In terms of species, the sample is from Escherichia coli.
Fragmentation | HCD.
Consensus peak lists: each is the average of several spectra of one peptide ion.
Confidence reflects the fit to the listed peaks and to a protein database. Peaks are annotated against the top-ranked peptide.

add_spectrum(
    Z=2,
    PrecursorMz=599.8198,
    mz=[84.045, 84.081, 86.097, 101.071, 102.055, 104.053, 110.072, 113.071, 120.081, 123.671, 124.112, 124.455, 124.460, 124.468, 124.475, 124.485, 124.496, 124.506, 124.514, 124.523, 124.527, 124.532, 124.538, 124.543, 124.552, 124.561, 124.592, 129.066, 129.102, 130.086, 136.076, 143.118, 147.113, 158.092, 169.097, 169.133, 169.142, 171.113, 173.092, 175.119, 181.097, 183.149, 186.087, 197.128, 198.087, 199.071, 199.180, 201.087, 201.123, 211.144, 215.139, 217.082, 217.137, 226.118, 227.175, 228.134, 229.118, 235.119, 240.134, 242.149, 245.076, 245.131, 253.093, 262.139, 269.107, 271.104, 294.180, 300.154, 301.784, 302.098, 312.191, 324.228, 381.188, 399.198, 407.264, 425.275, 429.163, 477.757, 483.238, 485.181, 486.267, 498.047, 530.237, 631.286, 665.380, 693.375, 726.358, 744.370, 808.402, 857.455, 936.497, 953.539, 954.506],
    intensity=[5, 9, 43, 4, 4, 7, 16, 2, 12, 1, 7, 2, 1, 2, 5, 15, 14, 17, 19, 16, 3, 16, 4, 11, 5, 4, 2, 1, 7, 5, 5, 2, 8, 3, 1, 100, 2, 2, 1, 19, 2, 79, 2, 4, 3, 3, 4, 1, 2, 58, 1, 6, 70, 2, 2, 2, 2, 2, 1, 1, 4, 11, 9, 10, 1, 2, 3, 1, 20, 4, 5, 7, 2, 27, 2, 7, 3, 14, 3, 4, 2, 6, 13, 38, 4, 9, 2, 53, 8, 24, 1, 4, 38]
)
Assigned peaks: 147.113 -> y1 +K; 262.139 -> y2 +D; 399.198 -> y3 +H; 530.237 -> y4 +M; 631.286 -> y5 +T; 744.370 -> y6 +I; 857.455 -> y7 +L; 954.506 -> y8 +P; 477.757 -> y8++; 245.131 -> b2 +LM; 129.102 -> y1-H2O; 130.086 -> y1-NH3; 381.188 -> y3-H2O; 726.358 -> y6-H2O; 936.497 -> y8-H2O; 217.137 -> a2; 324.228 -> int. PLI; 425.275 -> int. PLIT; 483.238 -> int. ITMH; 485.181 -> int. TMHD; 693.375 -> int. PLITMH; 84.081 -> Imm-K-NH3; 86.097 -> Imm-L/I; 104.053 -> Imm-M; 110.072 -> Imm-H
Candidates, best first:
* LMPLITMHDK, high
Mods: none | Molecular formula: C53H91N13O14S2